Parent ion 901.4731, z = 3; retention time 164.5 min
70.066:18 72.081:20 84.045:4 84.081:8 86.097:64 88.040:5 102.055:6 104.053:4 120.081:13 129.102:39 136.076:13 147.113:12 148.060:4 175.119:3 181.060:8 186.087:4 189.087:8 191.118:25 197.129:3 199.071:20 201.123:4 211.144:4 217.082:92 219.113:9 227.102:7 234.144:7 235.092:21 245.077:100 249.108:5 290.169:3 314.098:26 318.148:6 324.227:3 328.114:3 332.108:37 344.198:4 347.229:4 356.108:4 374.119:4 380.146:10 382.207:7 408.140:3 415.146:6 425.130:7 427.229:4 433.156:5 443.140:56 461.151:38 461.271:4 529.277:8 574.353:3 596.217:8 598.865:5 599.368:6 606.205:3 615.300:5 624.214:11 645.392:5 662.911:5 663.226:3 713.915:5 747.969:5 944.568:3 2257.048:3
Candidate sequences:
  DESEYGNDAQVGLKPLIEVALNISK | 90%
Modifications: none; Theoretical neutral mass: 2701.3810 Da; Cleavages seen: 13 of 24; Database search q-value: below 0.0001; Species: Cryptococcus neoformans
Peak annotations: 70.07 P immonium | 72.08 V immonium | 84.05 E-H2O immonium | 84.08 K-NH3 immonium | 86.10 L/I immonium | 88.04 a1 | 102.06 E immonium | 129.10 y1-H2O | 136.08 Y immonium | 147.11 y1 | 201.12 IS internal | 211.14 PL internal | 217.08 a2 | 234.14 y2 | 245.08 b2 | 314.10 b3-H2O | 324.23 PLI internal | 332.11 b3 | 347.23 y3 | 380.15 SEY internal | 433.16 a4 | 443.14 b4-H2O | 461.15 b4 | 461.27 y4 | 574.35 y5 | 596.22 a5 | 598.87 y11^2 | 599.37 y11^2 13C | 606.21 b5-H2O | 624.21 b5 | 645.39 y6 | 662.91 y12^2 | 663.23 b6-H2O | 747.97 y14^2

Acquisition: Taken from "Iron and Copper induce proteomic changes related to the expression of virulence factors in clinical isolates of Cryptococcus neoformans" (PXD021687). Species sampled: Cryptococcus neoformans VNI. Sample conditions: strain: clinical isolate 2807 (VNI); material: cytoplasmic protein extract of yeast cells; medium: minimal medium. Cleavage enzyme: trypsin. What were the spectra measured on? Q Exactive HF.